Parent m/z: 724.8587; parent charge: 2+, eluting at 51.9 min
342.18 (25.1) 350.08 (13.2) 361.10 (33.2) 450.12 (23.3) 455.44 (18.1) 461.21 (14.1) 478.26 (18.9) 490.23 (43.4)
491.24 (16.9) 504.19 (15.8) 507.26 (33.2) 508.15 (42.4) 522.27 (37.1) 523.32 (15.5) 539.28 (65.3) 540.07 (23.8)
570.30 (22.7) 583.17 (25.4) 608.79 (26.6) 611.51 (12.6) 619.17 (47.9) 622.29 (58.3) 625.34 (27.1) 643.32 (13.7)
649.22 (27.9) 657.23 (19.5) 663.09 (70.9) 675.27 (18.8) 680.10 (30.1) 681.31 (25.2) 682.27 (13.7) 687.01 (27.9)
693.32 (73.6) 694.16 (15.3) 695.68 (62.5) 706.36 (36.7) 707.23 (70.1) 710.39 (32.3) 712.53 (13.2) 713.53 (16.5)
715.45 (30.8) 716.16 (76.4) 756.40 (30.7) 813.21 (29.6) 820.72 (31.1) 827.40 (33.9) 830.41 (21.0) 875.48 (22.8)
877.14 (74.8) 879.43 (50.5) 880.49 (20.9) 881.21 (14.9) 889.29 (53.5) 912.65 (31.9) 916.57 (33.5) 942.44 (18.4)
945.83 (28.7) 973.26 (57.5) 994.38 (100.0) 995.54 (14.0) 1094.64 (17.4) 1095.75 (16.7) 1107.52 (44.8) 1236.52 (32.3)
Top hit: VLEIDWADGSTSR
ID confidence: 99%
Chemical formula: C62H97N17O23; Calculated monoisotopic mass: 1447.6943 Da; Error: +5.9 ppm; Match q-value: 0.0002; Neutral mass: 1447.703 Da
Peak identities: 342.18 (b3) | 450.12 (y4) | 455.44 (b4) | 507.26 (y5) | 570.30 (b5) | 622.29 (y6) | 675.27 (y7-H2O or y12++) | 693.32 (y7) | 694.16 (y7 M+1) | 716.16 (p-H2O++) | 756.40 (b6) | 827.40 (b7) | 879.43 (y8) | 880.49 (y8 M+1) | 942.44 (b8) | 994.38 (y9) | 995.54 (y9 M+1) | 1107.52 (y10) | 1236.52 (y11)

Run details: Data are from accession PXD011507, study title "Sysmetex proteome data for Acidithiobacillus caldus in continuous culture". Species of origin: Acidithiobacillus caldus. Sample details: strain: DSM 8584; genome: GCF_000175575.2; setting: axenic continuous culture, 38 °C; medium: Mackintosh basal salt medium with 5 mM potassium tetrathionate, pH 2.0. Protease: trypsin. Note that the data were acquired on LTQ Orbitrap Elite with CID fragmentation. Fragment m/z values are accurate only to about 0.5.